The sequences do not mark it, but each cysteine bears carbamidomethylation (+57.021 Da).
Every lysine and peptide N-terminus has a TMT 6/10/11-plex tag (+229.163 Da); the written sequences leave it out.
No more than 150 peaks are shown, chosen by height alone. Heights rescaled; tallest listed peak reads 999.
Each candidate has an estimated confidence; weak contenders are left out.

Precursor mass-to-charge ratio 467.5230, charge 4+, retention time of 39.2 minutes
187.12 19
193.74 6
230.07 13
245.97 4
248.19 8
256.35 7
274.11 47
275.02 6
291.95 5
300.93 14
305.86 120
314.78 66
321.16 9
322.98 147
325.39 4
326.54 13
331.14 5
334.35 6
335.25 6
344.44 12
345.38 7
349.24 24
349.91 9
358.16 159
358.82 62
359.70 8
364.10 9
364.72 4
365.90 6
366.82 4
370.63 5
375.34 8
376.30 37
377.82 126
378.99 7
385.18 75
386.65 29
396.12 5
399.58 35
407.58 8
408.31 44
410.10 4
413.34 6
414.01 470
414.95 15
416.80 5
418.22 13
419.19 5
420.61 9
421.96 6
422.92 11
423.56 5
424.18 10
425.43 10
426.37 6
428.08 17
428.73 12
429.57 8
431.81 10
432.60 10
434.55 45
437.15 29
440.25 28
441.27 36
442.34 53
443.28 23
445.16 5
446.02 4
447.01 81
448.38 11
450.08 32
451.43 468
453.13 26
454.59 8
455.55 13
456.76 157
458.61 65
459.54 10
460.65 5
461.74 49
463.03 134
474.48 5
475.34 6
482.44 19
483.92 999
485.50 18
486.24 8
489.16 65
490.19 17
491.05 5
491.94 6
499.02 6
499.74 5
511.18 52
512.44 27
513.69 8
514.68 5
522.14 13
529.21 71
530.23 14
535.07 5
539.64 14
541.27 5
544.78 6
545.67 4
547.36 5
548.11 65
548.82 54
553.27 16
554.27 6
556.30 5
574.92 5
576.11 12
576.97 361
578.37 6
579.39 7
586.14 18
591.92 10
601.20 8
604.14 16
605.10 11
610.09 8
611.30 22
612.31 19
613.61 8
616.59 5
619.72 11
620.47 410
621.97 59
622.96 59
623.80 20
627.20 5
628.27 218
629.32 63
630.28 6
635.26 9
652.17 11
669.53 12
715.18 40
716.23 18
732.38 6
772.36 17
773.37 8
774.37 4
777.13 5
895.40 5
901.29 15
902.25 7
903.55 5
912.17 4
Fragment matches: 376.30 y(1)+, 483.92 y(6)++, 322.98 y(6)+++, 576.97 y(8)++, 620.47 y(9)++, 414.01 y(9)+++, 447.01 y(10)+++, 529.21 b(3)+, 451.43 b(7)++, 377.82 b(6)-H2O++, 358.16 y(1)-H2O+ or b(5)++, 628.27 b(10)++ or b(4)+, 463.03 p-H2O++++, 530.23 b(3)+ M+1
Matches:
1) VVTVSGEPEQVHK (0.99)
Precursor error: +0.7 ppm; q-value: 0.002; From protein: RNA-binding protein Nova-2 (Nova2, A0A1W2P872); Protein positions: 179-191; Organism: Mus musculus

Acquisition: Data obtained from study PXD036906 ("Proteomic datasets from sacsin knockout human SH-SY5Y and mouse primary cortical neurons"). Source species: Mus musculus. Proteins were digested with trypsin. For these spectra the fragmentation method was CID. The fragment scans are low resolution (about ±0.5 m/z).